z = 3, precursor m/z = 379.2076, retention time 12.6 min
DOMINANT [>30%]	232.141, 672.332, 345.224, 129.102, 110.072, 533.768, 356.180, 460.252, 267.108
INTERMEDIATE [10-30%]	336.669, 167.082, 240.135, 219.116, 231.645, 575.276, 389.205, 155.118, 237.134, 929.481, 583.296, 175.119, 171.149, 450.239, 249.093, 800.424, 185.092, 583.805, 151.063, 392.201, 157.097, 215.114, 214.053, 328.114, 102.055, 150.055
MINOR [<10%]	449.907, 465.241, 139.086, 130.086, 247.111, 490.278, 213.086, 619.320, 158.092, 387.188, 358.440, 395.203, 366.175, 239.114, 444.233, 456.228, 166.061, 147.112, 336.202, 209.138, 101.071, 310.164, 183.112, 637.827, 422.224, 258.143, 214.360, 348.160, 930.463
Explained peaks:
imm Q	101.07
imm E	102.06
imm H	110.07
y1-H2O+	129.10
y1-NH3+	130.09
y1+	147.11
b2+	240.14
y2-H2O+	258.14
b5++	310.16
y3-NH3+	387.19
y6++	392.20
b7-NH3++	422.22
b4+	490.28
b5+	619.32
Ranking:
1. Q[Ammonia-loss]KLHELQEK	35%
Measured neutral mass: 1134.601 Da

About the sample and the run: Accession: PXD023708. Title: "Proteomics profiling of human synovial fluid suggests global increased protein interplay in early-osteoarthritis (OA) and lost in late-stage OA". Biological source: Homo sapiens. Experimental condition: material: synovial fluid. Protease used: trypsin. Run on Q Exactive HF-X, fragmented with HCD.